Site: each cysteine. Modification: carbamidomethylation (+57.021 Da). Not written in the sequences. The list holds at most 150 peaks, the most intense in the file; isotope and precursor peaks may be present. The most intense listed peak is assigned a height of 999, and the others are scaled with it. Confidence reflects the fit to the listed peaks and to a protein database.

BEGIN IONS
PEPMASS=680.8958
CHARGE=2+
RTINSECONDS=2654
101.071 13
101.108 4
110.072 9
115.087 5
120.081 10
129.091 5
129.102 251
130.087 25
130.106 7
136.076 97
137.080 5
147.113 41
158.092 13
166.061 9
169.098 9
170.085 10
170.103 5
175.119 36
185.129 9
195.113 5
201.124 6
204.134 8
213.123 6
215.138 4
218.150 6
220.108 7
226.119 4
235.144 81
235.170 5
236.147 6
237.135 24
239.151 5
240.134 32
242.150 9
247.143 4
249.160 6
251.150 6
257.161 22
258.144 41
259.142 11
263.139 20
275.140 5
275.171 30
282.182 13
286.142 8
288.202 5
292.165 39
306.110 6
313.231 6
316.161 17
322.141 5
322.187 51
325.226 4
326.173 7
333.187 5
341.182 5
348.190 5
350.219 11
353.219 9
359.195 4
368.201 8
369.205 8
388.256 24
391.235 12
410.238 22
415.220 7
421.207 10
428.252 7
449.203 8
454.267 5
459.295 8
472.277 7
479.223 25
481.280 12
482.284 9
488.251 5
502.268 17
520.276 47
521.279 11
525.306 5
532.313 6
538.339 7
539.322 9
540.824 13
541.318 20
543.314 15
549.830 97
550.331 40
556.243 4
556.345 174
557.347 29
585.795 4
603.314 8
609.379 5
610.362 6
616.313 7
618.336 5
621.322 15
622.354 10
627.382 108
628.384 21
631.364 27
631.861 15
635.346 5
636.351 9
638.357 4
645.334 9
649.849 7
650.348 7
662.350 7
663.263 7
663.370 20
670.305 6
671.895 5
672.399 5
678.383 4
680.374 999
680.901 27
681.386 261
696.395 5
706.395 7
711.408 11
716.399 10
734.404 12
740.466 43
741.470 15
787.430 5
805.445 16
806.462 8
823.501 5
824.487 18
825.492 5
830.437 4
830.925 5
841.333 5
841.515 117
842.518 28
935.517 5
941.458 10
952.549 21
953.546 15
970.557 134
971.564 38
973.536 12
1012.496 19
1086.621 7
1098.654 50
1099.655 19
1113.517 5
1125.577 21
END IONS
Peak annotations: 147.11 -> y1 +K | 275.17 -> y2 +Q | 388.26 -> y3 +L | 459.30 -> y4 +A | 556.35 -> y5 +P | 627.38 -> y6 +A | 740.47 -> y7 +I | 841.52 -> y8 +T | 970.56 -> y9 +E | 1098.65 -> y10 +K | 549.83 -> y10^2+ | 631.36 -> y11^2+ +Y | 263.14 -> b2 +VY | 391.24 -> b3 +K | 520.28 -> b4 +E | 621.32 -> b5 +T | 734.40 -> b6 +I | 805.45 -> b7 +A | 973.54 -> b9 +PA | 1086.62 -> b10 +L | 129.10 -> y1-H2O | 130.09 -> y1-NH3 | 257.16 -> y2-H2O | 258.14 -> y2-NH3 | 539.32 -> y5-NH3 | 610.36 -> y6-NH3 | 823.50 -> y8-H2O | 824.49 -> y8-NH3 | 952.55 -> y9-H2O | 540.82 -> y10-H2O^2+ | 541.32 -> y10-NH3^2+ | 622.35 -> y11-H2O^2+ | 502.27 -> b4-H2O | 603.31 -> b5-H2O | 716.40 -> b6-H2O | 359.20 -> b6-NH3^2+ | 787.43 -> b7-H2O | 235.14 -> a2 | 671.90 -> p-H2O^2+ | 169.10 -> AP internal | 185.13 -> IA internal | 215.14 -> TI internal | 240.13 -> APA internal | 242.15 -> LQ internal | 282.18 -> IAP internal | 292.17 -> YK internal | 353.22 -> IAPA internal | 410.24 -> PALQ internal | 415.22 -> ETIA internal | 421.21 -> YKE internal | 472.28 -> KETI internal | 101.07 -> immonium Q | 101.11 -> immonium K | 136.08 -> immonium Y | 130.11 -> y1-H2O isotope | 137.08 -> immonium Y isotope | 236.15 -> a2 isotope | 521.28 -> b4 isotope | 550.33 -> y10^2+ isotope | 557.35 -> y5 isotope | 628.38 -> y6 isotope | 631.86 -> y11^2+ isotope | 672.40 -> p-H2O^2+ isotope | 741.47 -> y7 isotope | 825.49 -> y8-NH3 isotope | 842.52 -> y8 isotope | 953.55 -> y9-H2O isotope | 971.56 -> y9 isotope | 1099.66 -> y10 isotope
Rank 1: VYKETIAPALQK
Certainty: 0.99
Modifications: none
Theoretical neutral mass: 1359.7762 Da
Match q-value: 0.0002
Protein: Large ribosomal subunit protein uL5 (rplE, D8E049)
Location: 9-20
Organism: Segatella baroniae
Neutral mass: 1359.777 Da
Residues the ladder does not order: none

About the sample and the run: Species of origin: Segatella baroniae B14. Sample conditions: strain: B14; material: cells; medium: M2-B. Proteins were cut into peptides with trypsin. The spectra come from Q Exactive HF, and fragmentation was by HCD.